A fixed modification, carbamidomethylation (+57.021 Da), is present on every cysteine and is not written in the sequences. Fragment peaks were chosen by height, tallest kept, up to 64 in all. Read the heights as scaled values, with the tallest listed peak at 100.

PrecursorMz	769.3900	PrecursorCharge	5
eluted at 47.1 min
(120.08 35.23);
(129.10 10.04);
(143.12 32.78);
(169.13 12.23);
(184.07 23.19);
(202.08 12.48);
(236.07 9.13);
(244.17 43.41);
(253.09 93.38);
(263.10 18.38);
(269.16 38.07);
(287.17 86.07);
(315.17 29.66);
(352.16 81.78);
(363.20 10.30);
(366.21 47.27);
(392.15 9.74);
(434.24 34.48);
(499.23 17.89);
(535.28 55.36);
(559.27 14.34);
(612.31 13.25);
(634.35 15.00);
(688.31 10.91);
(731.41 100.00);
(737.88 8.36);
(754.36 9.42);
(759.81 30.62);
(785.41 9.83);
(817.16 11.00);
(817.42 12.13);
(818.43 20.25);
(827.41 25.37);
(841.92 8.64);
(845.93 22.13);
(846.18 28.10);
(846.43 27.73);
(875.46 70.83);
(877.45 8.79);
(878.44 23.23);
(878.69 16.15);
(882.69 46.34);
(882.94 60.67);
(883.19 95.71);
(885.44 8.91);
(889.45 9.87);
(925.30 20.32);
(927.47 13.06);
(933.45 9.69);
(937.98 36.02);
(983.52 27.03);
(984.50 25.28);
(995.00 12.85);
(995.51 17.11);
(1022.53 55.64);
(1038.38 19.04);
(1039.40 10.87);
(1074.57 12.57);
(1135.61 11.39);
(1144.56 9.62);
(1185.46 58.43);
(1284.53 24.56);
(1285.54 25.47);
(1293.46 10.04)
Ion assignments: y(7) (731.41); a(4) (287.17); y(9) (875.46); y(10) (1022.53); y(5) (535.28); y(7)^2+ (366.21); y(19)^2+ (937.98); immonium F (120.08); y(4) (434.24); b(4) (315.17); y(28)^3+ (983.52); b(3)-18 (184.07); y(8) (818.43); y(20)^2+ M+1 (995.51); y(6) (634.35); b(17)^2+ (927.47); y(20)^2+ (995.00); b(3) (202.08); y(11) (1135.61); y(3) (363.20); y(18)^2+ (889.45); int FDE (392.15)
Possible identities:
* GSGIFDESTPVQTRQHLNPPGGKTSDIFGSPVTATSR via the M+1 peak, probability 0.90
Mods: none; Elemental formula: C165H261N49O57; Calculated mass: 3840.9031 Da; Protein: Jupiter microtubule associated homolog 2 (JPT2, Q9H910); Location: 68-104; Order taken from the database: G1-G3, F5-T9, P10-L17, P20-D26, T35-R37

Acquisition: This one is from Homo sapiens. For digestion, trypsin was used. Precursor fragmentation: HCD.